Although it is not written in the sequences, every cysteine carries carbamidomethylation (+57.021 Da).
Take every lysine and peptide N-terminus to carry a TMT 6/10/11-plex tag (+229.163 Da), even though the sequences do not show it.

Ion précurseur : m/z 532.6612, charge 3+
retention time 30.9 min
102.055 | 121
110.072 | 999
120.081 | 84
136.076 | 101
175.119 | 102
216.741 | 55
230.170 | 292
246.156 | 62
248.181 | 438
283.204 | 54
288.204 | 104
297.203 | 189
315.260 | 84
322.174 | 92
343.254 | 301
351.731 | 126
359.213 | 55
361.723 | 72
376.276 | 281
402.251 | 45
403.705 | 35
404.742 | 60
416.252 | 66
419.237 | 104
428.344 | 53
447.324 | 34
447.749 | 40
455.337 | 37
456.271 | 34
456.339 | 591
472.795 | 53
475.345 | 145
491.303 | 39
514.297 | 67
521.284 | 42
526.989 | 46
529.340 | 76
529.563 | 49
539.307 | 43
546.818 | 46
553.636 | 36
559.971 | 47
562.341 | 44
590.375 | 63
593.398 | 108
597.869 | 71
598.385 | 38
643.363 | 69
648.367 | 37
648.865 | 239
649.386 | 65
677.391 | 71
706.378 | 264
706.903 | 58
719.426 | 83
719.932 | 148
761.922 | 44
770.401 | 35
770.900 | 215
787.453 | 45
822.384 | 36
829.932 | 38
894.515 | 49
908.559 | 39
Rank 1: KDELLHLGGR
Assignment confidence: near certain
Lower-ranked matches: none in contention
Modified residues: only the fixed ones; Calculated monoisotopic mass: 1594.9561 Da; Intensity explained: 29%; Neutral mass: 1594.962 Da; Order taken from the database: K1-D2, L7-G9
Peak assignments: 110.07 [Imm-H], 230.17 [tag ion], 351.73 [b2(2+)], 102.06 [Imm-E], 175.12 [y1], 529.34 [b5(2+)], 597.87 [b6(2+)], 416.25 [b3(2+)], 472.80 [b4(2+)], 894.52 [y8], 526.99 [prec-NH3(3+)], 402.25 [y4], 539.31 [y5]

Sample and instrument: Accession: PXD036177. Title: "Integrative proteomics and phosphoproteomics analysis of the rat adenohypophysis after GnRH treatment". The sample comes from Rattus norvegicus. Sample details: material: adenohypophysis; multiplexed conditions: negative control and GnRH (gonadorelin) treated. Enzymatic digestion was performed using trypsin. For these measurements the instrument was Q Exactive HF and fragmentation was done by HCD.